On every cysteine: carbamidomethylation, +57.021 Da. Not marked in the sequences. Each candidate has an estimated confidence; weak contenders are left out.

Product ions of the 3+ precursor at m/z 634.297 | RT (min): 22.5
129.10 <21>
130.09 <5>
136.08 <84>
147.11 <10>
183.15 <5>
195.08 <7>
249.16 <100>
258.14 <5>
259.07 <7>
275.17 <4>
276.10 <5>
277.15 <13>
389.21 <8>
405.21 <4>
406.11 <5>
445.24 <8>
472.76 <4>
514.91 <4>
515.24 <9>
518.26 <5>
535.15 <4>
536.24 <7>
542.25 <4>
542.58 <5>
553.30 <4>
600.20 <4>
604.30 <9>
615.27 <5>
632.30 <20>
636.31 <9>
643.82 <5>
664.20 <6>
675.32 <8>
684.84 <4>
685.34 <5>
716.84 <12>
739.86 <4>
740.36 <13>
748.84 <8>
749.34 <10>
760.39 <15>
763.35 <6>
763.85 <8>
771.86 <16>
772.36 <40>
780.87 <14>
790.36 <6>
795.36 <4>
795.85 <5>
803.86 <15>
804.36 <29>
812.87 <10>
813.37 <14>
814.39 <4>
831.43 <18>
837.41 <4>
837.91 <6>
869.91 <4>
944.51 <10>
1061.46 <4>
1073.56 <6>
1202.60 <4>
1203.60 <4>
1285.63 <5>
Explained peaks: 147.11 [y1] | 275.17 [y2] | 389.21 [y3] | 518.26 [y4] | 632.30 [y5] | 760.39 [y6] | 831.43 [y7] | 944.51 [y8] | 472.76 [y8^2+] | 1073.56 [y9] | 1202.60 [y10] | 675.32 [y11^2+] | 748.84 [y12^2+] | 812.87 [y13^2+] | 542.25 [y13^3+] | 277.15 [b2] | 405.21 [b3] | 129.10 [y1-H2O] | 130.09 [y1-NH3] | 258.14 [y2-NH3] | 615.27 [y5-NH3] | 1285.63 [y11-CH4SO] | 716.84 [y12-CH4SO^2+] | 780.87 [y13-CH4SO^2+] | 803.86 [y13-H2O^2+] | 804.36 [y13-NH3^2+] | 249.16 [a2] | 276.10 [int(QM[Oxidation])] | 136.08 [imm(Y)] | 542.58 [y13^3+ iso1] | 749.34 [y12^2+ iso1] | 813.37 [y13^2+ iso1] | 1203.60 [y10 iso1]
Assignment: YIQM[Oxidation]M[Oxidation]EELAKNENQK
Match confidence: firm, 99%
Formula: C79H129N21O29S2
Share of listed intensity explained: 68%
Bond coverage: 13 of 14
Stretches of unproven order: Y1-I2

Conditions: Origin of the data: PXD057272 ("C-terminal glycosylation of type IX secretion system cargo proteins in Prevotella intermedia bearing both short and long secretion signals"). The sample was prepared from Prevotella intermedia ATCC 25611 = DSM 20706. Sample details: strain: ATCC 25611; medium: brain-heart infusion and tryptic soy broth with hemin, vitamin K and cysteine; time: 24 h growth. Digestion: trypsin. Data acquired on Orbitrap Fusion Lumos.